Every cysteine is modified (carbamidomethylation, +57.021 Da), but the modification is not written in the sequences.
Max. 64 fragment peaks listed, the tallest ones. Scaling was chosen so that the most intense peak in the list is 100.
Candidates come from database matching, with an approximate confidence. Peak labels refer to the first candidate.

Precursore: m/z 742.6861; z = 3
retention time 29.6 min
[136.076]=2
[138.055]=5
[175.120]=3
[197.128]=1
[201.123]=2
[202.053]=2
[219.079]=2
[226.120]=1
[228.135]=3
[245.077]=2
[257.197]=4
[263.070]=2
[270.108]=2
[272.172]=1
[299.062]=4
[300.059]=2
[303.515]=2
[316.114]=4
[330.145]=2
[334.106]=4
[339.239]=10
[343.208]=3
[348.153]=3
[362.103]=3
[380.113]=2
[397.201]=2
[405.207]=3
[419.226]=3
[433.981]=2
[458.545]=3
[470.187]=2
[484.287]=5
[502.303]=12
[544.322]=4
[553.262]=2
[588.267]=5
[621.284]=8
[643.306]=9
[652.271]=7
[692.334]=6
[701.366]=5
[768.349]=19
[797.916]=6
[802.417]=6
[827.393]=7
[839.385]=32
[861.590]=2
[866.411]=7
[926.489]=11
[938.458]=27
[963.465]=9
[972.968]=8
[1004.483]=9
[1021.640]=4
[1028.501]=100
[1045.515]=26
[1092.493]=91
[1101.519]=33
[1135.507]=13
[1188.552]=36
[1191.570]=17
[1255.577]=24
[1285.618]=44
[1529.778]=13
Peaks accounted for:
136.076  immonium Y
175.120  y1
219.079  b2
270.108  b3-CH4SO
316.114  internal DEA
334.106  b3
339.239  internal PLK
470.187  b5-CH4SO
502.303  internal PLKY
652.271  y5
692.334  y11^2
866.411  y7
938.458  y16-NH3^2
1004.483  y17^2
1028.501  y9-CH4SO
1092.493  y9
1191.570  y10-CH4SO
1255.577  y10
Ranked matches:
1. AM(ox)DEAVPLKYPETLNESM(ox)R - 90%
Formula: C94H152N24O34S2; Precursor mass error: +0.9 ppm; Bonds covered: 8 of 18; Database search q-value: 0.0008; Protein's organism: Chlamydomonas reinhardtii; Stretches of unproven order: A1-M2, E4-L8, P11-E12, T13-L14, N15-M18

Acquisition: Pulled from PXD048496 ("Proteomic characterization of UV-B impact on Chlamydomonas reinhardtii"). Sample origin: Chlamydomonas reinhardtii. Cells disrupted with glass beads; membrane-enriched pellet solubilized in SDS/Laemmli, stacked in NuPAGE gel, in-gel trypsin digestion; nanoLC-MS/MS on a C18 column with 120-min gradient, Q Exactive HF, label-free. Experimental condition: material: cells, membrane-enriched pellet; treatment: control (UV-B blocked); time: 16 h; medium: High Salt Medium. Proteins were digested with trypsin. The instrument in this experiment was Q Exactive HF.